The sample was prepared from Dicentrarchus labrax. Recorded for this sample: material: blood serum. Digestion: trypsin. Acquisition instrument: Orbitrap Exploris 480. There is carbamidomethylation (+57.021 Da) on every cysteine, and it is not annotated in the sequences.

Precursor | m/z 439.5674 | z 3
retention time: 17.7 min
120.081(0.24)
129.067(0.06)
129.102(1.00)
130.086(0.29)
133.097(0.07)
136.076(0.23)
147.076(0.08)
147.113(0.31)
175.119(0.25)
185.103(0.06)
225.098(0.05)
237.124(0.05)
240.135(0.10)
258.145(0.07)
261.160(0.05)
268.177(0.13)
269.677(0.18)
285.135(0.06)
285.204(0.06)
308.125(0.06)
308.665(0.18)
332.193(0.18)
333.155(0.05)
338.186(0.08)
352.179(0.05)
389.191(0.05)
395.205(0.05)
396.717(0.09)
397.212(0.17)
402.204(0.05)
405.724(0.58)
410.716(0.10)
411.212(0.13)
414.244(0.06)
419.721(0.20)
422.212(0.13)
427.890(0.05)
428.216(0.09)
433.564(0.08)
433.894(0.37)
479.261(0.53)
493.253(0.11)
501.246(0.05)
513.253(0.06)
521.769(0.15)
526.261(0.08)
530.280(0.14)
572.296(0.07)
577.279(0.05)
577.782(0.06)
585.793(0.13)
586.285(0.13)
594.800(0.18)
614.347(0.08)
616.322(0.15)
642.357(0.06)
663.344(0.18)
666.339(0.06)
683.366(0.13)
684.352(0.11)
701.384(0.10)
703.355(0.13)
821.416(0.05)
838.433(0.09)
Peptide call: KRPTMSHFGQK (0.99)
Modified residues: none
Calculated mass: 1315.6819 Da
Precursor mass error: -1.2 ppm
Intensity explained: 66%
Bond coverage: 8 of 10
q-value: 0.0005
Protein: trypsin (cfi, A0A8C4H1E1)
Location: 130-140
Organism: Dicentrarchus labrax
Termini: one end was not made by the enzyme
Assigned peaks: Imm-F at 120.081, y1-H2O at 129.102, y1-NH3 at 130.086, y1 at 147.113, internal SH at 225.098, y4^2 at 240.135, y2-NH3 at 258.145, b2-NH3 at 268.177, internal HF at 285.135, b2 at 285.204, y5^2 at 308.665, y3 at 332.193, internal FGQ at 333.155, y6^2 at 352.179, b7-H2O^2 at 410.716, b7-NH3^2 at 411.212, b7^2 at 419.721, parent-H2O^3 at 433.564, parent-NH3^3 at 433.894, y4 at 479.261, b8^2 at 493.253, b9-NH3^2 at 513.253, b9^2 at 521.769, b10-NH3^2 at 577.279, b10-NH3^2+i at 577.782, b10^2 at 585.793, y10-NH3^2 at 586.285, y10^2 at 594.800, b5 at 614.347, y5 at 616.322, b6-H2O at 683.366, b6-NH3 at 684.352, b6 at 701.384, y6 at 703.355, b7-NH3 at 821.416, b7 at 838.433